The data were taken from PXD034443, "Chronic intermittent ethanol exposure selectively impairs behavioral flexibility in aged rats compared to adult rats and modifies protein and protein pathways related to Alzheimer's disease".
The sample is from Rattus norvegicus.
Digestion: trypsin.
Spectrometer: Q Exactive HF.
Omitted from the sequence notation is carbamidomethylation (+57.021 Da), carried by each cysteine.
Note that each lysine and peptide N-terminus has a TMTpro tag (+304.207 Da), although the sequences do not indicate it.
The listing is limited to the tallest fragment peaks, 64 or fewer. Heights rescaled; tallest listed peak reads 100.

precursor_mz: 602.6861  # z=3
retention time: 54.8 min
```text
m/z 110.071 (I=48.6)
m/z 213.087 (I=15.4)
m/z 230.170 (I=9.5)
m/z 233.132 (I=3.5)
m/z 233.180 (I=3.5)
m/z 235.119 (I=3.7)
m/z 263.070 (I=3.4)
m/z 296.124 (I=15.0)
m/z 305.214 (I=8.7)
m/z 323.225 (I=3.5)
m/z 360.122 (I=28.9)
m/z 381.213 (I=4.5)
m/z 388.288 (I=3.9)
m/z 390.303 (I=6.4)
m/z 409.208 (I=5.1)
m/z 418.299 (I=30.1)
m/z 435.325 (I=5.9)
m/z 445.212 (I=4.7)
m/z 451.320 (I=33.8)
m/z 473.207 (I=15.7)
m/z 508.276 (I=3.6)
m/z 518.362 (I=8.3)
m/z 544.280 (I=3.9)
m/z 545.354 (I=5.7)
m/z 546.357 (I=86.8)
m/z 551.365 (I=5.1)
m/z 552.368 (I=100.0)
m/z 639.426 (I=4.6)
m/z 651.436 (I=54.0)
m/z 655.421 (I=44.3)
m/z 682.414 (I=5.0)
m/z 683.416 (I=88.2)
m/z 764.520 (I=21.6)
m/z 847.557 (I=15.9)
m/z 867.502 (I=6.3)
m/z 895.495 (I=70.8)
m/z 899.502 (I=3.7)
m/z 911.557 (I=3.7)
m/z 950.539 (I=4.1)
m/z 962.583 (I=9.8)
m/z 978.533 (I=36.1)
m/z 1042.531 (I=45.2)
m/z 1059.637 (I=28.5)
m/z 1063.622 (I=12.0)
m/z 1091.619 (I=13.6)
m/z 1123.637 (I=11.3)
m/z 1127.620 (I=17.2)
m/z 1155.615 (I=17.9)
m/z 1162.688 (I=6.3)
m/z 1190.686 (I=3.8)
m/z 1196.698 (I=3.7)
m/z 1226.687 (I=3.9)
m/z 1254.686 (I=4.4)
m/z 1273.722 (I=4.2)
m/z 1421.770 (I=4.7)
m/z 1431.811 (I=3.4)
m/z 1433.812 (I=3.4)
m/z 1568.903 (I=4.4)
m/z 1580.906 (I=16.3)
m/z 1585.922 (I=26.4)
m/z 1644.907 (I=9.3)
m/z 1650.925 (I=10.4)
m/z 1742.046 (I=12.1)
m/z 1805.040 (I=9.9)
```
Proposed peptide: LQHPDM(ox)LVTK [0.99]
Mods: oxidation on M6 | Explained intensity: 80% | Measured neutral mass: 1805.036 Da | Order taken from the database: P4-D5
Assignments: 110.071 (immonium H), 213.087 (internal-PD), 235.119 (internal-HP), 263.070 (internal-DM(ox)), 305.214 (tag ion), 360.122 (internal-PDM(ox)), 390.303 (a1), 418.299 (b1), 451.320 (y1), 473.207 (internal-PDM(ox)L), 518.362 (a2), 546.357 (b2), 552.368 (y2), 651.436 (y3), 655.421 (a3), 683.416 (b3), 764.520 (y4), 847.557 (y5-CH4SO), 867.502 (a5), 895.495 (b5), 911.557 (y5), 962.583 (y6-CH4SO), 978.533 (b6-CH4SO), 1042.531 (b6), 1059.637 (y7-CH4SO), 1091.619 (b7-CH4SO), 1123.637 (y7), 1127.620 (a7), 1155.615 (b7), 1190.686 (b8-CH4SO), 1196.698 (y8-CH4SO), 1226.687 (a8), 1254.686 (b8)